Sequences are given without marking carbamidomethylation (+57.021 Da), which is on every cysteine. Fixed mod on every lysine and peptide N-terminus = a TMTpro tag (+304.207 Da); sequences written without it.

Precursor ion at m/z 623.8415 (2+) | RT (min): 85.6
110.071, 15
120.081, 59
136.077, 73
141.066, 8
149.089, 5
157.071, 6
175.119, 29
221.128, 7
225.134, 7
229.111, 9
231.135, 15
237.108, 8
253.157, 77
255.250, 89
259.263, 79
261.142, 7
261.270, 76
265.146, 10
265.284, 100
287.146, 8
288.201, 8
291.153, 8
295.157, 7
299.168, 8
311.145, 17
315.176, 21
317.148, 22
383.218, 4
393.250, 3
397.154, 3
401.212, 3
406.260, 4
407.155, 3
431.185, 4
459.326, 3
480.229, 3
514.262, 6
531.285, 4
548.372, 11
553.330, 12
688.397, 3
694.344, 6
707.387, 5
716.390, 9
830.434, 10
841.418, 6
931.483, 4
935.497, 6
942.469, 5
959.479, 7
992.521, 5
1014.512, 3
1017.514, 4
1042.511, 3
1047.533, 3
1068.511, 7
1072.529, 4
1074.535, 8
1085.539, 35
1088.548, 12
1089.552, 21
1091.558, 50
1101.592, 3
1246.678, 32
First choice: TFYNELR [75%]
Annotated peaks: imm F at 120.081, imm Y at 136.077, y1 at 175.119, y2 at 288.201, b1 at 406.260, int YNE at 407.155, y4-17 at 514.262, y4 at 531.285, b2 at 553.330, a3 at 688.397, y5 at 694.344, b3 at 716.390, b4 at 830.434, y6 at 841.418, a5 at 931.483, b5 at 959.479, prec at 1246.678

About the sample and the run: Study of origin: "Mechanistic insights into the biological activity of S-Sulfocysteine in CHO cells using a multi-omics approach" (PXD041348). The sample material stems from Cricetulus griseus. Experimental condition: run type: fraction series; strain: CHO-K1 GS; material: cells; extract: tryptic peptides, high pH reversed-phase fraction; fraction: fraction 2. Protease: trypsin. Note that the instrument was timsTOF Pro.